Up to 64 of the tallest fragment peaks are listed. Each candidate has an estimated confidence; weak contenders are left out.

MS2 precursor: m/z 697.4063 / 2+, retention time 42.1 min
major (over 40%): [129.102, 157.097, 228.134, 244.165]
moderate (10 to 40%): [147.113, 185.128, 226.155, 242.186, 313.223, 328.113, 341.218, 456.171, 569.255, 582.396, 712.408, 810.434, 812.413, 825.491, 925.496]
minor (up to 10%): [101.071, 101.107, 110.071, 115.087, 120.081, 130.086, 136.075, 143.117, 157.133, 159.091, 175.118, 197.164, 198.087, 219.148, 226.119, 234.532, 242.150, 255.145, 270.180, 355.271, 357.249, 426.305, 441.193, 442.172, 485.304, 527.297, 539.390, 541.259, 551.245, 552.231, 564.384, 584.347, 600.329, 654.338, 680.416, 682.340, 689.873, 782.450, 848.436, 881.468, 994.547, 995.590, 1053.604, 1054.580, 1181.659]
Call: (carb)-LAIKLPDDQIPK (0.99)
Modified residues: carbamylation on the N-terminus
Formula: C63H108N16O19
Precursor mass error: +0.3 ppm
Matched intensity: 73%
Backbone bonds with an ion: 10 of 11
Source protein: ATP-dependent 6-phosphofructokinase, platelet type (PFKP, Q01813)
Protein positions: 397-408
Precursor neutral mass: 1392.798 Da
Stretches of unproven order: P6-D7
Fragment ions: 101.07 -> imm(Q); 101.11 -> imm(K); 129.10 -> a1; 130.09 -> y1-17; 147.11 -> y1; 157.10 -> b1; 157.13 -> internal AI-28; 185.13 -> internal AI; 226.16 -> y2-18; 228.13 -> b2; 242.15 -> internal QI; 242.19 -> internal IK; 244.17 -> y2; 313.22 -> a3; 328.11 -> internal PDD; 341.22 -> b3; 355.27 -> internal IKL; 357.25 -> y3; 426.31 -> internal AIKL; 456.17 -> internal PDDQ; 485.30 -> y4; 527.30 -> y9^2; 564.38 -> b5-18; 569.26 -> internal PDDQI; 582.40 -> b5; 600.33 -> y5; 812.41 -> y7; 925.50 -> y8

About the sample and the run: Organism of origin: Homo sapiens. Recorded for this sample: material: lung tissue; clinical group: lung squamous cell carcinoma tumor; method: label-free LC-MS/MS, Q Exactive, basic reversed-phase fractionation; fraction: bRPLC fraction 09. enzyme=trypsin. The experiment used HCD for fragmentation.